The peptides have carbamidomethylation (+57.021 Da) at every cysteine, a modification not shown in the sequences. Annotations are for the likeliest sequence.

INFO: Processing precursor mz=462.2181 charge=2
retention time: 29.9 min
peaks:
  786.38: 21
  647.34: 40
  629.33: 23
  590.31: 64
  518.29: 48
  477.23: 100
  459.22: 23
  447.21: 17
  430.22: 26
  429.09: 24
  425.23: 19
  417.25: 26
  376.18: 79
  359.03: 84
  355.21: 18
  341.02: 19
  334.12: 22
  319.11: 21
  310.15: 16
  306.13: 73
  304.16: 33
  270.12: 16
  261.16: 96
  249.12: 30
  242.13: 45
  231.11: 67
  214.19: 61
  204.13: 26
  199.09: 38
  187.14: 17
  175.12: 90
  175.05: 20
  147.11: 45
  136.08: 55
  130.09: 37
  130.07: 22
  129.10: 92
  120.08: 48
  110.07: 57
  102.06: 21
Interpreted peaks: 147.11 y1 +K | 204.13 y2 +G | 261.16 y3 +G | 376.18 y4 +N(+0.98) | 477.23 y5 +T | 590.31 y6 +I | 334.12 b2 +M(+15.99)W | 447.21 b3 +I | 129.10 y1-H2O | 130.09 y1-NH3 | 459.22 y5-H2O | 270.12 b2-CH4SO | 306.13 a2 | 430.22 p-CH4SO^2
Rank 1: M(+15.99)WITN(+0.98)GGK
Conf.: 90%
Lower-ranked matches: MW(+15.99)ITN(+0.98)GGK (confidence 10%)
Modifications: oxidation on M1 and deamidation on N5
Monoisotopic mass: 922.4219 Da
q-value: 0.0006
Measured neutral mass: 922.422 Da

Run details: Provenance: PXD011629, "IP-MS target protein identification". Monoclonal antibodies were used to immunoprecipitate their target proteins from cell culture extracts, maize or zebrafish tissue lysates. The specific bands, identified by comparison with a negative antibody control on SDS-PAGE and Western blot, were excised and analysed by LC-MS/MS to identify the antigen. Recorded for this sample: material: SDS-PAGE gel band of immunoprecipitate; treatment: immunoprecipitation with monoclonal antibody; extract: antibody pull-down, in-gel digest. Digestion enzyme: trypsin. Precursors were fragmented using HCD.